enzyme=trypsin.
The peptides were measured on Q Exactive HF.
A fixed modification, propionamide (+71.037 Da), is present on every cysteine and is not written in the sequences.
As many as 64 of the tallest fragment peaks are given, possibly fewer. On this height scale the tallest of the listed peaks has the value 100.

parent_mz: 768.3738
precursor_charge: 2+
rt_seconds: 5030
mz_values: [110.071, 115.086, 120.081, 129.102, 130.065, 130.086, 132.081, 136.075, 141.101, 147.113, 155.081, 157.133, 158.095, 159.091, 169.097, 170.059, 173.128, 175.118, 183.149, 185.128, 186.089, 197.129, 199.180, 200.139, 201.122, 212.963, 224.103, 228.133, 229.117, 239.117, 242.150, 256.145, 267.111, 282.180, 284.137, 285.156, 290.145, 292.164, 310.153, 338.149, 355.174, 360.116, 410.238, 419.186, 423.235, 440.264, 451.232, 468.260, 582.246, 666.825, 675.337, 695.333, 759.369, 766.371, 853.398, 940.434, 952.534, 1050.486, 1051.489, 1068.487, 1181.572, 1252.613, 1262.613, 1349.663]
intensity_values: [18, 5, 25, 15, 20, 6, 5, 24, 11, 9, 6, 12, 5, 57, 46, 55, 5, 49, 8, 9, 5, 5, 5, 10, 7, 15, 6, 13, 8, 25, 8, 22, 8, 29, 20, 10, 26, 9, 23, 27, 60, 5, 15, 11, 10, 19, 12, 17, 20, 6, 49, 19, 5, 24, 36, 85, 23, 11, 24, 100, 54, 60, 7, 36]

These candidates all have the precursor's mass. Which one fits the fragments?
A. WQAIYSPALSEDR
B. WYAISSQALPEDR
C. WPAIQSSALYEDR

Option C. Matched fragment ions of the b and y series: 5 for A, 5 for B and 16 for C.

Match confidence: high
Fragment assignments:
* 175.118 = y1+
* 290.145 = y2+
* 419.186 = y3+
* 582.246 = y4+
* 695.333 = y5+
* 766.371 = y6+
* 853.398 = y7+
* 940.434 = y8+
* 1068.487 = y9+
* 1181.572 = y10+
* 1252.613 = y11+
* 1349.663 = y12+
* 675.337 = y12++
* 284.137 = b2+
* 355.174 = b3+
* 468.260 = b4+
* 1050.486 = y9-H2O+
* 666.825 = y12-NH3++
* 256.145 = a2+
* 440.264 = a4+
* 759.369 = precursor-H2O++
* 141.101 = PA-CO internal
* 157.133 = AI-CO internal
* 169.097 = PA internal
* 185.128 = AI internal
* 242.150 = IQ internal
* 282.180 = PAI internal
* 410.238 = PAIQ internal
* 136.075 = imm(Y)
* 159.091 = imm(W)